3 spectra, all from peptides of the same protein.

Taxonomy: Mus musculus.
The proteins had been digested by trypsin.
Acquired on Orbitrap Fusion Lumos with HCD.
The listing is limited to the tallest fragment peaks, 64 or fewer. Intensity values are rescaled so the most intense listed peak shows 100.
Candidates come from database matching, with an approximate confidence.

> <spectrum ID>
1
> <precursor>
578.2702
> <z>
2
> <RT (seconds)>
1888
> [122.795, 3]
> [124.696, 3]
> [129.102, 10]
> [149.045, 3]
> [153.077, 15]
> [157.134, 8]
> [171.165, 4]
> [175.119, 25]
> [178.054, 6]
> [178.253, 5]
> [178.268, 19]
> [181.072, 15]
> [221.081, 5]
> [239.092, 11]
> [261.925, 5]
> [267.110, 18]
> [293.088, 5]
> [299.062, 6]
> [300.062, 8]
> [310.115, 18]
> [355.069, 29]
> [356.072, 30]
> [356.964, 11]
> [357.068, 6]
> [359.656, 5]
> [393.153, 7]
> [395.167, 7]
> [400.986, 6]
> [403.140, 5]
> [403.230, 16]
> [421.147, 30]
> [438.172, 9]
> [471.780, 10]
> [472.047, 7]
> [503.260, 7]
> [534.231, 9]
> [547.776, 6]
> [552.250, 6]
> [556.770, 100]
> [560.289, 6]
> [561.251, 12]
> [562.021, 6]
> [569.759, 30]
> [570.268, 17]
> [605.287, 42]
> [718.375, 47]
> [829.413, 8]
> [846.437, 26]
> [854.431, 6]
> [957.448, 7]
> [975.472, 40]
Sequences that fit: {"(carb)-HEQISDLDR": "fairly high"}
Peak labels:
- a1, 153.077
- y1, 175.119
- b1, 181.072
- b2, 310.115
- y3, 403.230
- b3-NH3, 421.147
- b3, 438.172
- b4-NH3, 534.231
- p-NH3++, 569.759
- y5, 605.287
- y6, 718.375
- y7-NH3, 829.413
- y7, 846.437
- y8, 975.472

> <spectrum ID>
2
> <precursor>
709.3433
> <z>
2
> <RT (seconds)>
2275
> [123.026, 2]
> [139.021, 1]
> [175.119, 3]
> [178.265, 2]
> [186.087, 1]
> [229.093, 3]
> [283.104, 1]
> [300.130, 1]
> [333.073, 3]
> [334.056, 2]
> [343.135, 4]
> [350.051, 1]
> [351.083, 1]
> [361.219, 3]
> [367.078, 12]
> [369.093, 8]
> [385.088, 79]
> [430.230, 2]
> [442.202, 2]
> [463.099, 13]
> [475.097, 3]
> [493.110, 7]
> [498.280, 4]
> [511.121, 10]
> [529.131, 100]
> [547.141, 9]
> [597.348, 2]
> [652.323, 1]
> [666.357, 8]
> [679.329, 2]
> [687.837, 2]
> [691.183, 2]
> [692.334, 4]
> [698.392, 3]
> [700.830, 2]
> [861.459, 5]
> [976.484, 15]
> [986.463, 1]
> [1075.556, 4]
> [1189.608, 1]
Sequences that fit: {"(carb)-ANNVDYTVHSVR": "fairly high"}
Peak labels:
- y1, 175.119
- b2, 229.093
- b3, 343.135
- y3, 361.219
- b4, 442.202
- y4, 498.280
- y5, 597.348
- y11++, 652.323
- y6, 698.392
- p-NH3++, 700.830
- y7, 861.459
- y8, 976.484
- y9, 1075.556
- y10, 1189.608

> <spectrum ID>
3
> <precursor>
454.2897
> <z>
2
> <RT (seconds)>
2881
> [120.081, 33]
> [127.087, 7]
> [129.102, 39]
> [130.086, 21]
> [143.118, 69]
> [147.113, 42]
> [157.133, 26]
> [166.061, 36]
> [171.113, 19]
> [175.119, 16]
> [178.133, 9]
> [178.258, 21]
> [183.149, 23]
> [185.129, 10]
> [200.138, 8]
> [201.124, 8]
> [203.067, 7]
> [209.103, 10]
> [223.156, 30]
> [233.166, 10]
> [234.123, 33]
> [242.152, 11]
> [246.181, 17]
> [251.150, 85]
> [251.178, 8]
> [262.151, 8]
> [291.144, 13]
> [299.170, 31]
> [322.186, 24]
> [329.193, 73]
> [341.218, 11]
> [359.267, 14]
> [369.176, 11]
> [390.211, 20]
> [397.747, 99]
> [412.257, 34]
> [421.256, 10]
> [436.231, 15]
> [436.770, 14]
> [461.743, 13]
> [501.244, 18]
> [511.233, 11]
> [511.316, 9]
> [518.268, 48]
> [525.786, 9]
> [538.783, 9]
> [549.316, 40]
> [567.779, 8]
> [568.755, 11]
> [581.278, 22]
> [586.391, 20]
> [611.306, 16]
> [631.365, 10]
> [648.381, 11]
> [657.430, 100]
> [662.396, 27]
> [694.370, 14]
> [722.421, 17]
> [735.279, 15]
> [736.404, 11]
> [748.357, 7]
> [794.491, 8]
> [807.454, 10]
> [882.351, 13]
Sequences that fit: {"LHAVQLVK": "high"}
Peak labels:
- y1-H2O, 129.102
- y1-NH3, 130.086
- y1, 147.113
- a2, 223.156
- y2, 246.181
- b2, 251.150
- int(AVQ), 299.170
- b3, 322.186
- int(VQL), 341.218
- y3, 359.267
- y7++, 397.747
- int(AVQL), 412.257
- b4, 421.256
- int(HAVQ), 436.231
- b5, 549.316
- y5, 586.391
- y6, 657.430
- b6, 662.396
- y7, 794.491

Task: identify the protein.
Tripeptidyl-peptidase 2 (Tpp2, Q64514).

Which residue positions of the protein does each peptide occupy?
ANNVDYTVHSVR (468-479), LHAVQLVK (690-697), HEQISDLDR (894-902).

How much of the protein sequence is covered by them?
2% of the protein: 29 of 1262 residues.